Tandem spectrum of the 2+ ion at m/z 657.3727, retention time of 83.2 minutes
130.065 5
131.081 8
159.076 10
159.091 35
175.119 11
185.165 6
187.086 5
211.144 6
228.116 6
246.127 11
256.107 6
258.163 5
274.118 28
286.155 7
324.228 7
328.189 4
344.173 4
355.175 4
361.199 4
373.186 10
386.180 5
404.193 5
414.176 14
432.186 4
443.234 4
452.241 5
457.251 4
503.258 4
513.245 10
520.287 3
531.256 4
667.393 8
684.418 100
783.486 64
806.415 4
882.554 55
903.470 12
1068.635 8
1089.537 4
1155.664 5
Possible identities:
- SASWVVPLLWR (confidence 0.99)
Calculated mass: 1312.7292 Da; Error: +1.3 ppm; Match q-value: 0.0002; Observed mass: 1312.731 Da
Assigned peaks:
131.081,a2
159.076,b2
159.091,imm. W
175.119,y1
211.144,PL internal
246.127,SW-CO internal
256.107,SW-H2O internal
258.163,WV-CO internal
274.118,SW internal
286.155,WV internal
324.228,PLL internal
344.173,y2-NH3
355.175,SWV-H2O internal
361.199,y2
373.186,SWV internal
404.193,a4
414.176,b4-H2O
432.186,b4
457.251,y3-NH3
503.258,a5
513.245,b5-H2O
531.256,b5
667.393,y5-NH3
684.418,y5
783.486,y6
882.554,y7
1068.635,y8
1155.664,y9
Likely co-fragmented peptide: LVDIGEAVGIVAAQSIGEPGTQLTMR (4+), giving b3 328.189, y4 520.287, y7 806.415, y8 903.470, y10 1089.537

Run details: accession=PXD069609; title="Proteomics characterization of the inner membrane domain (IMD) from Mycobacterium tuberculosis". Source organism: Mycobacterium tuberculosis TBR27. Membrane fractions pelleted, SDS-PAGE short run, in-gel trypsin digestion; nanoLC on C18 column, 150 min gradient, Q Exactive DDA, HCD. Sample conditions: material: inner membrane domain fraction; medium: Middlebrook 7H9 with OADC. Protein digestion was performed with trypsin. Acquired on Q Exactive.